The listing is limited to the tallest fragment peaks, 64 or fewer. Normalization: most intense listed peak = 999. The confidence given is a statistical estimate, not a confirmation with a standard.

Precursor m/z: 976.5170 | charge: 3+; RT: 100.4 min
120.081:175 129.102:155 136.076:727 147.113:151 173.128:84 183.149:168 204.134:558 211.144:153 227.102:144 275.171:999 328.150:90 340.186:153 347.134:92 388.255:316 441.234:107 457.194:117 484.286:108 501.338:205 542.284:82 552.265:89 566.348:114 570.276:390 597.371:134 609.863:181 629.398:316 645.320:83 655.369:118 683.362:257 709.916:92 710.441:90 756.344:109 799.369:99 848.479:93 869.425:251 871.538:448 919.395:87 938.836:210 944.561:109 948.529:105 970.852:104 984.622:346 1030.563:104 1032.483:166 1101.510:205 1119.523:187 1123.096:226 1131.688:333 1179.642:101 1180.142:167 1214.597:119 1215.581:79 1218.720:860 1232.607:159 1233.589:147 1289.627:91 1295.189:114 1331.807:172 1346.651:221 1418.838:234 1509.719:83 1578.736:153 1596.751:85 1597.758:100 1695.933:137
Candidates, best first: {"LPETELGEYSLGGYSISFLKQ[Deamidated]LIAGKL": 0.50, "PLETELGEYSLGGYSISFLKQ[Deamidated]LIAGKL": 0.40}
These differ by one swap of neighbours.
Peak labels (top candidate): 120.08 [immonium F], 136.08 [immonium Y], 183.15 [a2+], 211.14 [b2+], 227.10 [internal PE], 328.15 [internal PET], 340.19 [b3+], 388.26 [y4+], 441.23 [b4+], 457.19 [internal PETE], 501.34 [y5+], 542.28 [a5+], 552.27 [b5-H2O+], 570.28 [b5+], 655.37 [a6+], 683.36 [b6+], 848.48 [y16++], 869.43 [b8+], 938.84 [y26+++], 948.53 [y18++], 970.85 [p-NH3+++], 1032.48 [b9+], 1101.51 [b10-H2O+], 1119.52 [b10+], 1123.10 [y21++], 1179.64 [y22++], 1180.14 [y22++ isotope], 1214.60 [b11-H2O+], 1232.61 [b11+], 1289.63 [b12+], 1331.81 [y12+], 1346.65 [b13+], 1418.84 [y13+], 1509.72 [b14+], 1578.74 [b15-H2O+], 1596.75 [b15+], 1597.76 [b15+ isotope]

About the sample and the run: The sample was obtained from Homo sapiens. Conditions of this sample: extract: K-GG peptide immunoprecipitation; dose: 15 mg protein input. Acquired with HCD fragmentation.